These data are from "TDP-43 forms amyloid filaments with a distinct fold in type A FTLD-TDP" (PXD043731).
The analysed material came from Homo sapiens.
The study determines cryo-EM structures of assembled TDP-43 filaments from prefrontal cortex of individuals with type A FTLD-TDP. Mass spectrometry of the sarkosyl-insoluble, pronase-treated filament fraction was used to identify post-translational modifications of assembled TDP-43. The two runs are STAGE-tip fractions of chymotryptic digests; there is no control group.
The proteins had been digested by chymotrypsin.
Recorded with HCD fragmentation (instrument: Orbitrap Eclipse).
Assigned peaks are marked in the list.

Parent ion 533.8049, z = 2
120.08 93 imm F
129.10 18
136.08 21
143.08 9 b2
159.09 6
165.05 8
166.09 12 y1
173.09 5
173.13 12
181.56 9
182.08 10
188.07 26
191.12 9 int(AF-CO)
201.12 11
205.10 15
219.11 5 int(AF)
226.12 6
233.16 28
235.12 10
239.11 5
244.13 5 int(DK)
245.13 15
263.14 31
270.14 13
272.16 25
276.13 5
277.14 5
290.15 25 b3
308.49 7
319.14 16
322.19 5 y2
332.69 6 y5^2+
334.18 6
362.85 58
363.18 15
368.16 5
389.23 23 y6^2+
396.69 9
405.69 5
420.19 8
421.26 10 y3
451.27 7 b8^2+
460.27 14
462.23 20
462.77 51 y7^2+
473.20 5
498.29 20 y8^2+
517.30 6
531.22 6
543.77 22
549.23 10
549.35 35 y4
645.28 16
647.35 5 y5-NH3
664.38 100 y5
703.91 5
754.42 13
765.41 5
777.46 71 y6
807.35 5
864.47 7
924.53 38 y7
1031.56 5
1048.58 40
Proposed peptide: AAFIDKVRF
Assignment confidence: secure
Other contenders: none
PTMs: none; Monoisotopic mass: 1065.5971 Da; Precursor mass error: -1.7 ppm; Backbone bonds with an ion: 8 of 8; Measured neutral mass: 1065.595 Da; Order not shown by the fragments: none